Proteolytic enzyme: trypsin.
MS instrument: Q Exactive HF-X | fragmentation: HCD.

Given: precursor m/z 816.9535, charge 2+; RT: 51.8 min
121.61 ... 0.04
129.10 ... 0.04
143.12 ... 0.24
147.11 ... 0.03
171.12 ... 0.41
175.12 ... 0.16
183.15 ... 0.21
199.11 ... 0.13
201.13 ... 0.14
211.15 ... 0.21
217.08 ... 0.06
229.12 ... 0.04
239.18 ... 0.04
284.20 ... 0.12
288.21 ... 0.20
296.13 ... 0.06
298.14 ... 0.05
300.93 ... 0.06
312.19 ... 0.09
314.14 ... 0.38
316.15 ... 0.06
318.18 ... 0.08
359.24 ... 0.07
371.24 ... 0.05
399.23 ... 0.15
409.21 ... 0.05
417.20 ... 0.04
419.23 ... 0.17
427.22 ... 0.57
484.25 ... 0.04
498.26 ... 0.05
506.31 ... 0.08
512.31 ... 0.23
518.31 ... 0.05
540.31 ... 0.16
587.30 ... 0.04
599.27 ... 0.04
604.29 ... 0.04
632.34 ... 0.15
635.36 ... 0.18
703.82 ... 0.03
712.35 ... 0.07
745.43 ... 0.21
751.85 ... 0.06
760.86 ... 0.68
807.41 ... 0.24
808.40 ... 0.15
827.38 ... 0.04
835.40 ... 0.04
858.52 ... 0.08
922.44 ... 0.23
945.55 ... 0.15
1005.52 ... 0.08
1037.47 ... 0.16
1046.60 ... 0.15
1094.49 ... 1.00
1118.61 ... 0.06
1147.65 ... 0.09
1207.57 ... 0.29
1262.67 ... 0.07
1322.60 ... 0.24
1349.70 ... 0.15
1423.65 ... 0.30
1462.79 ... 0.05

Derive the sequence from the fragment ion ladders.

The precursor sits at m/z 816.9535 with charge 2+, so the neutral mass is 1631.892 Da.

y series from the C-terminal end, starting value H2O + H+ (19.018):
y1 147.11: +128.09 = K
y3 318.18: +171.07 = a gap that could be G + N
y4 419.23: +101.05 = T
y5 518.31: +99.08 = V
y6 632.34: +114.03 = N
y7 745.43: +113.09 = L/I
y8 858.52: +113.09 = L/I
y9 945.55: +87.03 = S
y10 1046.60: +101.05 = T
y11 1147.65: +101.05 = T
y12 1262.67: +115.02 = D
y13 1349.70: +87.03 = S
y14 1462.79: +113.09 = L/I
From the last y ion to the whole peptide (MH+): 170.11 = a gap that could be A + V, or G + L/I

b series, N-terminal residue first, counted from a proton (1.007):
b2 171.12: +170.11 = a gap that could be A + V, or G + L/I
b3 284.20: +113.08 = L/I
b4 371.24: +87.04 = S

These steps get as far as {170.11}LSDTTSLLNVT{171.07}K, leaving the gaps open. L is written for L/I.

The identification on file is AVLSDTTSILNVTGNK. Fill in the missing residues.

Gap 170.11 -> AV (170.106)
Gap 171.07 -> GN (171.064)
The peptide's calculated mass is 1631.873 Da.

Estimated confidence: 99%
Ions assigned:
129.10 → y1-H2O
143.12 → a2
147.11 → y1
171.12 → b2
284.20 → b3
318.18 → y3
371.24 → b4
419.23 → y4
518.31 → y5
632.34 → y6
745.43 → y7
858.52 → y8
945.55 → y9
1046.60 → y10
1147.65 → y11
1262.67 → y12
1349.70 → y13
1462.79 → y14
Probably mixed in: DISTVLGISYTHAEK (2+), giving b2 229.12, b3 316.15, b4 417.20, y7 835.40, y9 1005.52